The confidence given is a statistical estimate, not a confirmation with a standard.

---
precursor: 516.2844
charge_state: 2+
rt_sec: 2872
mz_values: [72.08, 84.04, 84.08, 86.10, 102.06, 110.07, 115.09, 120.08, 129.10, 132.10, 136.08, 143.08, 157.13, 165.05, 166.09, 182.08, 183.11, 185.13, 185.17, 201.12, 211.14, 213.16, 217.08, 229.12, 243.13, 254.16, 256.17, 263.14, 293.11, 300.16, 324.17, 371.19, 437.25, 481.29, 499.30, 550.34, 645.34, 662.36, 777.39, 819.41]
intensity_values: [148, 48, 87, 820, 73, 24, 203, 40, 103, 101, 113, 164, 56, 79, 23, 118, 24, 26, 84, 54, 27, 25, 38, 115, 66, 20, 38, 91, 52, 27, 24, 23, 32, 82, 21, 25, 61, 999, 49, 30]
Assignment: VIKEDVSEL - 0.80; else other - 0.20
Interpreted peaks: 72.08 -> imm(V), 84.04 -> imm(E-H2O), 84.08 -> imm(K-NH3), 86.10 -> imm(L/I), 102.06 -> imm(E), 132.10 -> y1, 185.17 -> a2, 213.16 -> b2, 243.13 -> y2-H2O, 819.41 -> y7
Likely co-fragmented peptide: AAIDPRVQY, charge 2, m/z 516.78; its peaks: 143.08 -> b2, 182.08 -> y1, 256.17 -> b3, 371.19 -> b4, 662.36 -> y5, 777.39 -> y6

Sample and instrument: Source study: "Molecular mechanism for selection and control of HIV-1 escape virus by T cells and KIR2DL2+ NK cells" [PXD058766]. The study covers Homo sapiens and Human immunodeficiency virus 1. HLA class I-peptide complexes immunoprecipitated with W6/32 from infected cells, acid-eluted, RP-HPLC pre-fractionated into odd/even pools; nanoLC C18 60 min gradient, Q Exactive HF-X DDA, HCD. Experimental condition: strain: CD4.221-C*12:02; material: B lymphoblastoid cells; treatment: HIV-1 NL4-3 PolV472A infection; genotype: virus Pol V472A mutant; time: 3 days post infection; extract: HLA class I peptides (W6/32 immunoprecipitation); fraction: even fraction pool. No protease step here; the peptides were measured undigested.